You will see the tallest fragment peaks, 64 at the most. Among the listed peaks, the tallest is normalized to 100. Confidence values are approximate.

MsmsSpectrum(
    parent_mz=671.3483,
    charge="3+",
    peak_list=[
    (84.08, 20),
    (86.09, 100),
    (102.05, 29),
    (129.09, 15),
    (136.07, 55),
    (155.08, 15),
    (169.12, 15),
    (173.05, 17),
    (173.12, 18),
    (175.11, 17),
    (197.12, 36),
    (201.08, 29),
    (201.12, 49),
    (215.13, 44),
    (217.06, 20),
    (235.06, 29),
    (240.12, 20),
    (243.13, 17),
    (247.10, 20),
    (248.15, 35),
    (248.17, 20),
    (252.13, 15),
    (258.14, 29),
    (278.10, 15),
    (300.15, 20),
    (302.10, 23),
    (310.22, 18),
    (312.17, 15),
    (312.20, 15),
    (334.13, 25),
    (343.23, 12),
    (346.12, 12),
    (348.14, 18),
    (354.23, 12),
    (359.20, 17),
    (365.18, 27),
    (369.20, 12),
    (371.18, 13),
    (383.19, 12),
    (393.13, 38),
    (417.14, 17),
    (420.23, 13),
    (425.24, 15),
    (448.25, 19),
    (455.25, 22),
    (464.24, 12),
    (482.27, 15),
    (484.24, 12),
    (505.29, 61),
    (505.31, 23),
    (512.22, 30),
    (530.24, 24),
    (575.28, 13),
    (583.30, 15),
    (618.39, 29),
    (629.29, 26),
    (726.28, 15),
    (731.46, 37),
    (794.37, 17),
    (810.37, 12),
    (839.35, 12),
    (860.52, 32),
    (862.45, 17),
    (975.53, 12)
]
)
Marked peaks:
505.29  y5
618.39  y6 +L
731.46  y7 +L
860.52  y8 +E
810.37  b7
343.23  y3-H2O
383.19  b4-H2O
530.24  b5-H2O
629.29  b6-H2O
Assignment: EAISM[+15.9949]VYNDIELLGSITK
Probability correct: 90%
Error: +2.3 ppm
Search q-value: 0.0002
Source protein: Stage 0 sporulation protein A (spo0A, P06534)
Species: Bacillus subtilis
Neutral mass: 2011.023 Da
Order not fixed by the main ion series: E1-Y7, N8-I10, G14-K18

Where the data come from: Species of origin: Bacillus subtilis. Recorded for this sample: extract: phosphopeptide enrichment. Proteins were subjected to digestion with trypsin. Instrument | TripleTOF 5600.